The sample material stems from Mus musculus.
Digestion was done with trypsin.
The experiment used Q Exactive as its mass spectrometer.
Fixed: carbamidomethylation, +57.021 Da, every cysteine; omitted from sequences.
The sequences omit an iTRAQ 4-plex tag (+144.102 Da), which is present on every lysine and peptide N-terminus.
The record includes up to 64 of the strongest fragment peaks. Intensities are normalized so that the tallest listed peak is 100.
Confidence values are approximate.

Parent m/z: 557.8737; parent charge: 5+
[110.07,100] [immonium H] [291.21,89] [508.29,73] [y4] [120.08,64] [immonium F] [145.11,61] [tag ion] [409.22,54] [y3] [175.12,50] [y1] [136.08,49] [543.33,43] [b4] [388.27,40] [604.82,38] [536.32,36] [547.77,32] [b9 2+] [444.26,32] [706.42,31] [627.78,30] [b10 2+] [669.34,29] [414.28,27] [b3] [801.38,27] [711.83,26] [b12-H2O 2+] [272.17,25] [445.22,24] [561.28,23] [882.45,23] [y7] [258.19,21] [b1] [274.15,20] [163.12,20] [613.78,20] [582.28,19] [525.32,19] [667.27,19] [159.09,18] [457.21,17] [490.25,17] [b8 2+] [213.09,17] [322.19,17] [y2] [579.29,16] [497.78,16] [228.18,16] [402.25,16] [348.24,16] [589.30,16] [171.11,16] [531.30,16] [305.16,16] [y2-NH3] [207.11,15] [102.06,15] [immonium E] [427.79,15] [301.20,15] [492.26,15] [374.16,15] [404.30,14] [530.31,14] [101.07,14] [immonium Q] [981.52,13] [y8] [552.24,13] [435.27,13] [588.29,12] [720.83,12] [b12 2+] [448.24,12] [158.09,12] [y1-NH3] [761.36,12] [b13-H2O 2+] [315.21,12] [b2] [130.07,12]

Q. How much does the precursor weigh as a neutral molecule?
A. 2784.332 Da [(m/z − 1.00728) × 5].

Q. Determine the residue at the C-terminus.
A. Arginine [R].

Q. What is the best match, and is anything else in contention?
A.
1) LGVEPSHDDCVSVQHVCTIVSFR (0.99)

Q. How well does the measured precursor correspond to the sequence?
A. Theory gives m/z 557.8762; the error is then -4.4 ppm.

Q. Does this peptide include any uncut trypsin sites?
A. Zero.

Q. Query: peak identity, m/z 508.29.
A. Ion: y4. m/z: 508.29. Corresponds to the last 4 residues (VSFR), charge 1+.

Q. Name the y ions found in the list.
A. y1, y2, y3, y4, y7 and y8.